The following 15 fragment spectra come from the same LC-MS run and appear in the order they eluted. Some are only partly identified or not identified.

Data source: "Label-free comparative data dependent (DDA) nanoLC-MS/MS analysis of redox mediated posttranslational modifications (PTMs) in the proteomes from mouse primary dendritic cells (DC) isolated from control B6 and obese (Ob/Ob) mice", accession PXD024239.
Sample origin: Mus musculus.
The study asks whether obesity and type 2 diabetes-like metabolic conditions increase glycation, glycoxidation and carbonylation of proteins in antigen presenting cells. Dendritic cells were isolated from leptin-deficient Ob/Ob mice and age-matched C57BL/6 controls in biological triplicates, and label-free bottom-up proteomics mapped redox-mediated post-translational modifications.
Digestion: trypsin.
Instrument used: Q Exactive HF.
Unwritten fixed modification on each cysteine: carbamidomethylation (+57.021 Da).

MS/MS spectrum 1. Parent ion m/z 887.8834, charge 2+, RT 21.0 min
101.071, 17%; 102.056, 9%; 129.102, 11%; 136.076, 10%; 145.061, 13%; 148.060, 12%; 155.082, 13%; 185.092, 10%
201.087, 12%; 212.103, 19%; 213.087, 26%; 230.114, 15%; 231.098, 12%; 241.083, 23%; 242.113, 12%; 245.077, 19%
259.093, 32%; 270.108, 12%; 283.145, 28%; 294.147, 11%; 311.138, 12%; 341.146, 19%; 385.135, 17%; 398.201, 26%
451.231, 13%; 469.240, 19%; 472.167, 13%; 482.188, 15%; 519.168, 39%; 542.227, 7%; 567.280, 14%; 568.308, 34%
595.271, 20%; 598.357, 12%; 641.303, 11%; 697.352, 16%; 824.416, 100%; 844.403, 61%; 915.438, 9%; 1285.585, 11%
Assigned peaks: 148.060 y_1 +E; 844.403 y_8; 915.438 y_9 +A; 1285.585 y_13; 145.061 b_2 +SG; 259.093 y_2-H2O; 472.167 b_5-H2O; 102.056 E immonium
Call: SGDETPGSEAPGDKAVEE
How sure: 0.90
Could also be: nothing close
Observed mass: 1773.752 Da; Order not shown by the fragments: S1-G2, D3-T5, P6-E9, P11-E17

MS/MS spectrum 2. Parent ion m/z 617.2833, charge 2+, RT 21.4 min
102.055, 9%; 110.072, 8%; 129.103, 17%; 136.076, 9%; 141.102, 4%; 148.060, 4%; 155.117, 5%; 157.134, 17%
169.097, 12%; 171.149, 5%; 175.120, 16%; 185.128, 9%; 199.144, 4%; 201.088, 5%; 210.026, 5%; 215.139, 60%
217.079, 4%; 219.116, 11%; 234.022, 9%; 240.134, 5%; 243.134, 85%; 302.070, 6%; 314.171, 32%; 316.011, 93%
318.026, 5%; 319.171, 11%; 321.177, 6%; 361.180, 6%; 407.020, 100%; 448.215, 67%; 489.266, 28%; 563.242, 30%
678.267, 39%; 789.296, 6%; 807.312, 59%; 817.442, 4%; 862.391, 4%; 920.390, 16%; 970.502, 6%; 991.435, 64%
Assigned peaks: 148.060 y_1 +E; 361.180 y_3 +GR; 448.215 y_4 +S; 563.242 y_5 +D; 678.267 y_6 +D; 807.312 y_7 +E; 920.390 y_8 +I; 991.435 y_9 +A; 243.134 b_2 +LE; 314.171 b_3 +A; 789.296 y_7-H2O; 215.139 a_2; 157.134 internal AI-CO; 185.128 internal AI; 201.088 internal EA; 102.055 E immonium
Call: LEAIEDDSGRE
How sure: 0.99
Could also be: nothing close
Protein's organism: Mus musculus; Observed mass: 1232.552 Da; Order not shown by the fragments: L1-E2, G9-R10

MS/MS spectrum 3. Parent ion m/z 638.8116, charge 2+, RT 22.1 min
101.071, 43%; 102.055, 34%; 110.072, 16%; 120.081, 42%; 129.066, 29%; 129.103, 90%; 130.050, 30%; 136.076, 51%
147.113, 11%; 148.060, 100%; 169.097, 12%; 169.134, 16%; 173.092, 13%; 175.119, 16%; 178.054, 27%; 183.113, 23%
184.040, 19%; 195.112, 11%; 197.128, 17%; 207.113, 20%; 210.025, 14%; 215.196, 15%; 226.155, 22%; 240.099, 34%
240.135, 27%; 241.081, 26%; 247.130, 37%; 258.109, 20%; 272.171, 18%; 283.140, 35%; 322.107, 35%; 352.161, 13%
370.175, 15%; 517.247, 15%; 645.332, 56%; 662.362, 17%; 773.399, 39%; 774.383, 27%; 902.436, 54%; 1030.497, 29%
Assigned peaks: 148.060 y_1 +E; 247.130 y_2 +V; 226.155 b_2 +KP; 645.332 b_6; 773.399 b_7 +Q; 902.436 b_8 +E; 1030.497 b_9 +Q; 130.050 y_1-H2O; 283.140 internal PGQ; 370.175 internal PGQS; 101.071 Q immonium; 102.055 E immonium; 120.081 F immonium
Call: KPGQSFQEQVE
How sure: 0.99
Could also be: nothing close
Protein's organism: Mus musculus; Observed mass: 1275.609 Da; Order not shown by the fragments: K1-P2, G3-F6

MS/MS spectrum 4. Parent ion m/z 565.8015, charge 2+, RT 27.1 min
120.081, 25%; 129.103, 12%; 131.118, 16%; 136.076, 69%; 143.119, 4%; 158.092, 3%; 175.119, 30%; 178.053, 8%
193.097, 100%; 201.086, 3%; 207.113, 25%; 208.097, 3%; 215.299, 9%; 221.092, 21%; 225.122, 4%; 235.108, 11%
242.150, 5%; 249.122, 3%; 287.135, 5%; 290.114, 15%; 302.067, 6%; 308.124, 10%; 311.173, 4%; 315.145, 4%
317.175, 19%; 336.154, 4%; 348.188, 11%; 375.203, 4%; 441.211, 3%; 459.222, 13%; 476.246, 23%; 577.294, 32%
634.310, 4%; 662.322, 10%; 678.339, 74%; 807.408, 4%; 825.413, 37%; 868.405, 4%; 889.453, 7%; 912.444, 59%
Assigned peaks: 348.188 y_3 +SNK; 476.246 y_4 +Q; 662.322 y_5 +W; 889.453 y_8 +GGI; 242.150 b_2 +IQ; 129.103 y_1-H2O; 459.222 y_4-NH3; 225.122 b_2-NH3
Call: IQGGIWQSNK
How sure: 0.80
Could also be: nothing close
Observed mass: 1129.588 Da

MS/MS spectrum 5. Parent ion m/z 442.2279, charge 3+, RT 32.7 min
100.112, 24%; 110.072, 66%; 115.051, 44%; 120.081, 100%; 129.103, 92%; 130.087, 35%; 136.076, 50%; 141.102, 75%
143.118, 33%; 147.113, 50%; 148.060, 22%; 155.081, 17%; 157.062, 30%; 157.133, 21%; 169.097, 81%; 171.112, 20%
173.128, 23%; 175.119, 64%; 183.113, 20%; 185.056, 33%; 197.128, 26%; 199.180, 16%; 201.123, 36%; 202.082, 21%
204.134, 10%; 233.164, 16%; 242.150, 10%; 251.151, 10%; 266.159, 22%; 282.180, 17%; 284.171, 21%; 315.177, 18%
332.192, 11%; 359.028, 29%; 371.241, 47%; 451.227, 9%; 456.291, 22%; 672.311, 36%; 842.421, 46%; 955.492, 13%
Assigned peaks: 147.113 y_1 +K; 284.171 y_2 +H; 672.311 y_5 +DCL; 842.421 y_7 +GI; 202.082 b_2 +SN; 129.103 y_1-H2O; 130.087 y_1-NH3; 266.159 y_2-H2O; 185.056 b_2-NH3; 242.150 internal ALG; 282.180 internal PAL; 110.072 H immonium
Call: SNPALGIDCLHK
How sure: 0.99
Could also be: nothing close
Protein's organism: Mus musculus; Observed mass: 1323.662 Da; Order not shown by the fragments: S1-N2, P3-L5, G6-I7, D8-L10

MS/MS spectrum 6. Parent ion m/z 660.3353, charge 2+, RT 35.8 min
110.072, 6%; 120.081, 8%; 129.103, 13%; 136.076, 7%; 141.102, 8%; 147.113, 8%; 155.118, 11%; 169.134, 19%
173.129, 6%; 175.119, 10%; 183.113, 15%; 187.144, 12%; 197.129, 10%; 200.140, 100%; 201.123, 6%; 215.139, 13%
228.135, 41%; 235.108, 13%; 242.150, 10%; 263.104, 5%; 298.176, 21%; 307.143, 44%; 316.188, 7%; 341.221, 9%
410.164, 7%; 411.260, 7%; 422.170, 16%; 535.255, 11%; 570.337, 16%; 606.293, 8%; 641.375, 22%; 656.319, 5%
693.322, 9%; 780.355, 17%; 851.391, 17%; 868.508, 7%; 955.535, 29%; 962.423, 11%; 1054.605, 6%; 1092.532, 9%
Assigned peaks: 147.113 y_1 +K; 307.143 y_2 +C; 422.170 y_3 +D; 535.255 y_4 +L; 606.293 y_5 +A; 693.322 y_6 +S; 780.355 y_7 +S; 851.391 y_8 +A; 1092.532 y_10 +IQ; 228.135 b_2 +NI; 341.221 b_3 +I; 129.103 y_1-H2O; 962.423 y_9-NH3; 200.140 a_2; 242.150 internal IQ
Call: NIIQASSALDCK
How sure: 0.99
Could also be: nothing close
Protein's organism: Mus musculus; Observed mass: 1318.656 Da; Order not shown by the fragments: N1-I2

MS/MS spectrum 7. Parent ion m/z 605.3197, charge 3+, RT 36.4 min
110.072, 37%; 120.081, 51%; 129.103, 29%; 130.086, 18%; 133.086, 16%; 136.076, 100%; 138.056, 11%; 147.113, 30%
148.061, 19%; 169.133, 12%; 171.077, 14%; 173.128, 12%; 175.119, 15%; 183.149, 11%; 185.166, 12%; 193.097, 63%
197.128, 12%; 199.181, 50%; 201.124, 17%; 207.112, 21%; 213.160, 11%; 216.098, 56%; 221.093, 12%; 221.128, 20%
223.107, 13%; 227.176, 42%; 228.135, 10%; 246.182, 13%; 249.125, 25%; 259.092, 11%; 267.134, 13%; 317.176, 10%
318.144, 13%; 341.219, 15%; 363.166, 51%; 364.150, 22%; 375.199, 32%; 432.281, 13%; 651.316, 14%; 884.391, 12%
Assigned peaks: 147.113 y_1 +K; 246.182 y_2 +V; 173.128 y_3^2 +V; 432.281 y_4 +S; 221.093 b_2 +GY; 129.103 y_1-H2O; 130.086 y_1-NH3; 651.316 b_6-H2O; 193.097 a_2; 110.072 H immonium; 136.076 Y immonium
Call: GYTPLHAAASN[+0.9840]GQISVVK
How sure: 0.50
Could also be: nothing close
Observed mass: 1812.937 Da

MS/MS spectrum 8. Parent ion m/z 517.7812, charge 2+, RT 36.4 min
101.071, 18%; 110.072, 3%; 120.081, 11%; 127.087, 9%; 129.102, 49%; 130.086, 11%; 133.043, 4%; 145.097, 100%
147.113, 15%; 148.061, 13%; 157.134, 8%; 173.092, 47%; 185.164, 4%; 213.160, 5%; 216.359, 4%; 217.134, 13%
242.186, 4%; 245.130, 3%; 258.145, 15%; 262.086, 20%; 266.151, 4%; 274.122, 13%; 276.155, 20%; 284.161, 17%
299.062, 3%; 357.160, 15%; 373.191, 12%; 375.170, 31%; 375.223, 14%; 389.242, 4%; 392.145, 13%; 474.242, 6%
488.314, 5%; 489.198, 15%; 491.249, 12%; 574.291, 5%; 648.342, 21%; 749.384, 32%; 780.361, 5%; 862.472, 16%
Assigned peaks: 147.113 y_1 +K; 276.155 y_2 +E; 375.223 y_3 +V; 488.314 y_4 +L; 648.342 y_5 +C; 749.384 y_6 +T; 862.472 y_7 +L; 173.092 b_2 +TA; 129.102 y_1-H2O; 130.086 y_1-NH3; 258.145 y_2-H2O; 145.097 a_2; 185.164 internal LV-CO; 213.160 internal LV; 262.086 internal TC; 274.122 internal CL; 357.160 internal LTC-H2O; 373.191 internal CLV; 375.170 internal LTC; 474.242 internal TCLV; 133.043 C(cam) immonium
Call: TALTCLVEK
How sure: 0.99
Could also be: nothing close
Observed mass: 1033.548 Da; Order not shown by the fragments: T1-A2

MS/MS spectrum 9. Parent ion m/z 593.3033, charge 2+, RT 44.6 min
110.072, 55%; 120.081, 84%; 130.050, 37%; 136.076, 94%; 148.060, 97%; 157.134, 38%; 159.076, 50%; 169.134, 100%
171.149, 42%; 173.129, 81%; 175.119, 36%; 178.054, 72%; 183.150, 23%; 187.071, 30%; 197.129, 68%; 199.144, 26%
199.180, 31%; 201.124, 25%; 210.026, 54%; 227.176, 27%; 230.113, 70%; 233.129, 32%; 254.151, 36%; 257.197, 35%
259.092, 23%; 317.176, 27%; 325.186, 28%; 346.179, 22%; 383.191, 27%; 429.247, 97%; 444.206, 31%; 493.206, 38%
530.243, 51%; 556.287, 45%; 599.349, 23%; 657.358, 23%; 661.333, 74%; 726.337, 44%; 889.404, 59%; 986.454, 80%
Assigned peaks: 148.060 y_1 +E; 530.243 y_5; 159.076 b_2 +TG; 230.113 b_3 +A; 130.050 y_1-H2O; 259.092 y_2-H2O; 726.337 y_7-H2O; 325.186 b_4-H2O; 254.151 internal PVG; 383.191 internal PVGE
Call: TGAIVDVPVGEE
How sure: 0.80
Could also be: nothing close
Observed mass: 1184.592 Da

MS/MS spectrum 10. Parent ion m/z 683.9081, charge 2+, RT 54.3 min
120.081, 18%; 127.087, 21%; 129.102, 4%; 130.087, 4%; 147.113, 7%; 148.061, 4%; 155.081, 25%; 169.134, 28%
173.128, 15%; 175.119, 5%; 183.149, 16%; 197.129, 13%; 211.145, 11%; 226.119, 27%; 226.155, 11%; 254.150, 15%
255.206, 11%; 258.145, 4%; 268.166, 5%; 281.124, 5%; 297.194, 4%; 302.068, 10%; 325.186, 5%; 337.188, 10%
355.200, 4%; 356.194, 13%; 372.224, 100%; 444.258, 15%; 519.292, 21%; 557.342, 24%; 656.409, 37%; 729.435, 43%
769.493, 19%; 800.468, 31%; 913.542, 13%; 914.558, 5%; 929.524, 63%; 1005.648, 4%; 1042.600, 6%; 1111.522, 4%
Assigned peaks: 147.113 y_1 +K; 372.224 y_3 +PQ; 519.292 y_4 +F; 729.435 y_6 +PL; 800.468 y_7 +A; 913.542 y_8 +I; 258.145 b_3 +VTG; 355.200 b_4 +P; 129.102 y_1-H2O; 130.087 y_1-NH3; 337.188 b_4-H2O; 173.128 a_2; 254.150 internal GPV; 120.081 F immonium
Call: VTGPVIAPLFPQK
How sure: 0.99
Could also be: nothing close
Protein's organism: Mus musculus; Observed mass: 1365.802 Da; Order not shown by the fragments: V1-G3, P8-L9, P11-Q12

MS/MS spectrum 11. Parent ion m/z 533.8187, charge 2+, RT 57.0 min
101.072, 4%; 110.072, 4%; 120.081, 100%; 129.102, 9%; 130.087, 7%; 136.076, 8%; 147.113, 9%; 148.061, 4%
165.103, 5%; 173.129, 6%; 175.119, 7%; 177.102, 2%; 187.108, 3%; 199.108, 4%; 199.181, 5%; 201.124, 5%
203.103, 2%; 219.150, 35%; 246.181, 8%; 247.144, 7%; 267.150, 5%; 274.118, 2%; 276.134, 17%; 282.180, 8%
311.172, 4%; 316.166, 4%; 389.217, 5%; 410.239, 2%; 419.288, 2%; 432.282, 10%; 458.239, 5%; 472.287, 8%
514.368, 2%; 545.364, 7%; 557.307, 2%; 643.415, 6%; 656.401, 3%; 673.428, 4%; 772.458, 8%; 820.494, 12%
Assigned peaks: 147.113 y_1 +K; 246.181 y_2 +V; 432.282 y_4 +SV; 545.364 y_5 +L; 673.428 y_6 +Q; 820.494 y_7 +F; 247.144 b_2 +VF; 129.102 y_1-H2O; 130.087 y_1-NH3; 656.401 y_6-NH3; 219.150 a_2; 173.129 internal LS-CO; 187.108 internal SV; 201.124 internal LS; 276.134 internal FQ; 389.217 internal FQL; 101.072 Q immonium; 120.081 F immonium
Call: VFFQLSVVK
How sure: 0.99
Could also be: nothing close
Protein's organism: Mus musculus; Observed mass: 1065.623 Da; Order not shown by the fragments: V1-F2, S6-V7

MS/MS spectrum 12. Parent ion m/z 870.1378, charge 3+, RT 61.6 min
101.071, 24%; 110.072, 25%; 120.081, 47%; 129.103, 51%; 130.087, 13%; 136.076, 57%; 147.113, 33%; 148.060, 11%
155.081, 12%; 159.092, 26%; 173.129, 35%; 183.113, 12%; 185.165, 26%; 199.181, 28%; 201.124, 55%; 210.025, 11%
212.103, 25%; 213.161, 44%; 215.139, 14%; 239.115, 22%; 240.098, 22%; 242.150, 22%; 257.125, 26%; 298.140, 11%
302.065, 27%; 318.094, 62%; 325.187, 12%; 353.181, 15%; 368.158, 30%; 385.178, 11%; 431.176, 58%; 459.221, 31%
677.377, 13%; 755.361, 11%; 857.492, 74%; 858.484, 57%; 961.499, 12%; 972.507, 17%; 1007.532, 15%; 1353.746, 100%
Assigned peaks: 147.113 y_1 +K; 857.492 y_7; 972.507 y_8 +D; 1353.746 y_12; 677.377 y_12^2; 201.124 b_2 +LS; 431.176 b_4 +DD; 129.103 y_1-H2O; 130.087 y_1-NH3; 183.113 b_2-H2O; 298.140 b_3-H2O; 755.361 b_7-H2O; 173.129 a_2; 318.094 internal SDD; 325.187 internal PNL; 101.071 Q immonium; 159.092 W immonium
Call: LSDDITQQQLLPGVKDPNLWTVK
How sure: 0.90
Could also be: nothing close
Observed mass: 2607.392 Da; Order not shown by the fragments: L1-S2, I5-L11, P12-K15, P17-V22

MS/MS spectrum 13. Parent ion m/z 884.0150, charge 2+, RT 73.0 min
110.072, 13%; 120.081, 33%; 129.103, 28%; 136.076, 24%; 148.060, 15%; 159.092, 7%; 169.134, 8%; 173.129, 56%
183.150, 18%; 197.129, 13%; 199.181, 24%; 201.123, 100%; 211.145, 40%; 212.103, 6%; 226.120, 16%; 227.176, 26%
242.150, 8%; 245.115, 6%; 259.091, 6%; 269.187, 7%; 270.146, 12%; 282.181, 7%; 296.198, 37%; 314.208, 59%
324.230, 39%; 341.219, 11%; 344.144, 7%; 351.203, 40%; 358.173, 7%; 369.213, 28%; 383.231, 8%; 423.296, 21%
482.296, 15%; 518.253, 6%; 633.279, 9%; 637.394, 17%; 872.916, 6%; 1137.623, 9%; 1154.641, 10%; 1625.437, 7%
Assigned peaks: 148.060 y_1 +E; 518.253 y_4 +NKQ; 633.279 y_5 +D; 1154.641 y_10; 201.123 b_2 +SI; 314.208 b_3 +L; 259.091 y_2-NH3; 1137.623 y_10-NH3; 296.198 b_3-H2O; 173.129 a_2; 324.230 internal PLL; 358.173 internal DNK; 423.296 internal VPLL; 637.394 internal PLLVVD
Call: SILLSVPLLVVDNKQE
How sure: 0.75
Could also be: nothing close
Observed mass: 1766.015 Da

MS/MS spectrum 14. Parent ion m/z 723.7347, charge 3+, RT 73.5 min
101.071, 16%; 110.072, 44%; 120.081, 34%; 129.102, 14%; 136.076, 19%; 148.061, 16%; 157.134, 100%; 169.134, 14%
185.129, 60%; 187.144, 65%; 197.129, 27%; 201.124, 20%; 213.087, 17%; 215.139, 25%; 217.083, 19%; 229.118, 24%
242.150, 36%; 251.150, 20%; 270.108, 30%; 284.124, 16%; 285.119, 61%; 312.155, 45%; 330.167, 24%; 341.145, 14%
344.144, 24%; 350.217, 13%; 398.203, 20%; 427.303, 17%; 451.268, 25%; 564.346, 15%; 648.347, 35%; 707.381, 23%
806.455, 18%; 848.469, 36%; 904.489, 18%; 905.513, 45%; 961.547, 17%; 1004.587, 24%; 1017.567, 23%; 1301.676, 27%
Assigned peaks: 148.061 y_1 +E; 285.119 y_2 +H; 398.203 y_3 +I; 648.347 y_5 +HL; 848.469 y_7 +TV; 961.547 y_8 +L; 1301.676 y_12; 185.129 b_2 +AL; 1004.587 b_10-H2O; 157.134 a_2; 270.108 internal GPD; 284.124 internal PDA; 312.155 internal LDT-H2O; 330.167 internal LDT; 341.145 internal GPDA; 350.217 internal VHL; 451.268 internal LTVH; 101.071 Q immonium; 110.072 H immonium
Call: ALLDTLQLGPDALTVHLIHE
How sure: 0.90
Could also be: nothing close
Protein's organism: Mus musculus; Observed mass: 2168.182 Da; Order not shown by the fragments: A1-L2, L3-L8, G9-A12, T14-V15, H16-L17

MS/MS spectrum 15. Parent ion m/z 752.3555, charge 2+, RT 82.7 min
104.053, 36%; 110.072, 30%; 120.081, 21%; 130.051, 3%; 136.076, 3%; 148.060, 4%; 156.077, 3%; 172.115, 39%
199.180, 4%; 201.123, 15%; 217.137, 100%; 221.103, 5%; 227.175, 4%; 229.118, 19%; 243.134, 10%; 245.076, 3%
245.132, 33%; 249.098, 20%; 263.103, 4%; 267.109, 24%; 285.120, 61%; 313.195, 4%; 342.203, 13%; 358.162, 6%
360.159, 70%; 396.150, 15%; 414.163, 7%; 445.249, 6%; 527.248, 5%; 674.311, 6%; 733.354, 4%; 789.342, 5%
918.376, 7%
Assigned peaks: 148.060 y_1 +E; 285.120 y_2 +H; 414.163 y_3 +E; 527.248 y_4 +L; 674.311 y_5 +F; 789.342 y_6 +D; 918.376 y_7 +E; 245.132 b_2 +ML; 360.159 b_3 +D; 130.051 y_1-H2O; 267.109 y_2-H2O; 396.150 y_3-H2O; 217.137 a_2; 199.180 internal LL-CO; 201.123 internal LD-CO; 227.175 internal LL; 229.118 internal LD; 243.134 internal LE; 245.076 internal ED; 263.103 internal DF; 342.203 internal LDL; 358.162 internal LED; 104.053 M immonium; 110.072 H immonium; 120.081 F immonium
Call: MLDLLEDFLEHE
How sure: 0.99
Could also be: nothing close
Protein's organism: Mus musculus; Observed mass: 1502.696 Da; Order not shown by the fragments: M1-L2